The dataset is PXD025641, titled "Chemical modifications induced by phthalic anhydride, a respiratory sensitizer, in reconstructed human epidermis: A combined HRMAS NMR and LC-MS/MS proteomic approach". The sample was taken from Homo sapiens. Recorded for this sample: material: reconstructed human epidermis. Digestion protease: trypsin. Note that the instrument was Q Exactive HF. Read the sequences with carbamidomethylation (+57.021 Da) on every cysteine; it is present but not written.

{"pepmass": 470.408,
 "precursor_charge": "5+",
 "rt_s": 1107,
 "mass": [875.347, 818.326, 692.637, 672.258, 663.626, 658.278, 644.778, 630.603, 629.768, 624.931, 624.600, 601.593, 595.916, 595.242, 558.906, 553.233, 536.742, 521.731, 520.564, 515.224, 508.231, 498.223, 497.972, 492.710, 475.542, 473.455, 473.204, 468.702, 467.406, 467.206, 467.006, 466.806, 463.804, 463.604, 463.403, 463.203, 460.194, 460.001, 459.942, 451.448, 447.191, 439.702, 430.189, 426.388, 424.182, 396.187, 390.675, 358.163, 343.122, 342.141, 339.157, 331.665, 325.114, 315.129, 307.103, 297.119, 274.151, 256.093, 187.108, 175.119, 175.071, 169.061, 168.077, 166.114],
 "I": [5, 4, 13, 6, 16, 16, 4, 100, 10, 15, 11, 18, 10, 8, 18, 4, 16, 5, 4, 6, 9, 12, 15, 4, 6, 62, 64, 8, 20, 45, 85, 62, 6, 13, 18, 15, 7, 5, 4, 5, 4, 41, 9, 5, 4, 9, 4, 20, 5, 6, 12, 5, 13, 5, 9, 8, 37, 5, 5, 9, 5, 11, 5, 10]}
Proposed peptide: QGSSVSQDRDSEGHSEDSERR
Est. probability: 0.99
PTMs: none
Intensity explained: 64%
Bond coverage: 15 of 20
From protein: Filaggrin (FLG, P20930)
Residues: 1590-1610
Protein's organism: Homo sapiens
Peak identities: 630.603 is y16+++ | 467.006 is p-NH3^5 | 466.806 is p-H2O^5 | 467.206 is p-NH3^5 M+1 | 439.702 is y7++ | 274.151 is y4++ | 467.406 is p-NH3^5 M+2 | 358.163 is y9+++ | 601.593 is y15+++ | 558.906 is y14+++ | 536.742 is y9++ | 663.626 is y17+++ | 658.278 is b13-H2O++ | 692.637 is y18+++ | 339.157 is y8+++ | 169.061 is b2-NH3 | 629.768 is b12-H2O++ | 166.114 is y2++ | 396.187 is y6++ | 508.231 is y8++ | 175.119 is y1 | 430.189 is y11+++ | 515.224 is internal QDRD | 342.141 is b4-H2O | 187.108 is internal SV | 343.122 is b4-NH3 | 175.071 is internal SS | 521.731 is b10-H2O++ | 256.093 is b3-NH3 | 168.077 is b2-H2O | 331.665 is y5++ | 520.564 is y13+++ | 644.778 is y11++